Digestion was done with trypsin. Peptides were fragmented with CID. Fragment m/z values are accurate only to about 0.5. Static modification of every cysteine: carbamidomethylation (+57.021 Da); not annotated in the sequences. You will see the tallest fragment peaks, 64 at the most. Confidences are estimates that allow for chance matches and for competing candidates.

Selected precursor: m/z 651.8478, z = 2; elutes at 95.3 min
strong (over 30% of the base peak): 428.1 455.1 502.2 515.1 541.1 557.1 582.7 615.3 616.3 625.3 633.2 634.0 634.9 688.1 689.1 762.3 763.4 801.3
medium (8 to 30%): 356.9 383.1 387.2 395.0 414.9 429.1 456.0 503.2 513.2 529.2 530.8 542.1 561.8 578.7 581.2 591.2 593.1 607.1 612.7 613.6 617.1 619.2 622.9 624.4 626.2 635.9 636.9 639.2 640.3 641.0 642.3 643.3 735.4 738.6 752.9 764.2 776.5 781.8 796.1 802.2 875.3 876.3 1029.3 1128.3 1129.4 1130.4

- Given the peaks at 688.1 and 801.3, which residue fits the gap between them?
  A difference of 113.2 is observed; it matches leucine or isoleucine (L/I), residue mass 113.1.

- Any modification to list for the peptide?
  Yes. What should be reported: cyclisation to pyroglutamate on the N-terminus.

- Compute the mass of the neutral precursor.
  1301.681 Da, found by subtracting 1.00728 from the m/z and multiplying the difference by 2.

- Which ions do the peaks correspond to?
  387.2 y3
502.2 y4
615.3 y5
762.3 y6
875.3 y7
530.8 y9^2
356.9 b3
428.1 b4
541.1 b5
688.1 b6
801.3 b7
1029.3 b9
513.2 a5
429.1 b4+i
503.2 y4+i
542.1 b5+i
763.4 y6+i
802.2 b7+i

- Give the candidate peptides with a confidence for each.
  (pyro)-QMNALFLDLVR
Certainty: confident
Lower-ranked matches: none

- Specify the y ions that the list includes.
  y3, y4, y5, y6, y7 and y9.

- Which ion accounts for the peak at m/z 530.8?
  For m/z 530.8, the assignment is y9^2: the last 9 residues (NALFLDLVR), charge 2+.